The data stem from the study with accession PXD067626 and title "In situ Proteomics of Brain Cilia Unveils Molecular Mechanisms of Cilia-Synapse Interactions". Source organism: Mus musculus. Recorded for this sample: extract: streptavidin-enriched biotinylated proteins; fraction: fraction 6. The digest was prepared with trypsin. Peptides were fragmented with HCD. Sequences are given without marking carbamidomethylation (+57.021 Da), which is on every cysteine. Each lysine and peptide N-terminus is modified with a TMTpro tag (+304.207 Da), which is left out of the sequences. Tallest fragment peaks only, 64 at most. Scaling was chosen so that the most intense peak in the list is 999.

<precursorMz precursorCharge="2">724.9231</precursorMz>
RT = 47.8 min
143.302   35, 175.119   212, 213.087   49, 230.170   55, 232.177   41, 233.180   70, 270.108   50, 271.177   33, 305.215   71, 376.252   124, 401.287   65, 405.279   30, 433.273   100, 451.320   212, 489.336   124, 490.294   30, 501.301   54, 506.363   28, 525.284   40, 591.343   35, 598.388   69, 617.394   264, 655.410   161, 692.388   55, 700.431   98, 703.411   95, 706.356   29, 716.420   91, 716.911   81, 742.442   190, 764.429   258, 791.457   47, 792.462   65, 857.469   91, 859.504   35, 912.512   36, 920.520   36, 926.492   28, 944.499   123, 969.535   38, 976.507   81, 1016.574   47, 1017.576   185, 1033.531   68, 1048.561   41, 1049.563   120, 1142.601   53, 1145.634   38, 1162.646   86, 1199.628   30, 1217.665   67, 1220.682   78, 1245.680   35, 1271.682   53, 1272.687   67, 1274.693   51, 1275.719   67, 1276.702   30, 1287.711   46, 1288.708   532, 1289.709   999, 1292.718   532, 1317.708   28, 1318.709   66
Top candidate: QGTTVQELLR
Reliability: highly likely
Elemental formula: C56[13C]7H110N16[15N]2O20
Monoisotopic mass: 1447.8319 Da
Precursor mass error: -0.2 ppm
Explained intensity: 11%
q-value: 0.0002
Protein: Serine/threonine-protein kinase ULK3 (Ulk3, Q3U3Q1)
Observed mass: 1447.832 Da
Peaks accounted for:
  175.119 y1
  271.177 y2-NH3
  305.215 tag ion
  401.287 y3
  405.279 a1
  433.273 b1
  490.294 b2
  591.343 b3
  692.388 b4
  791.457 b5
  1016.574 y9
  1048.561 b7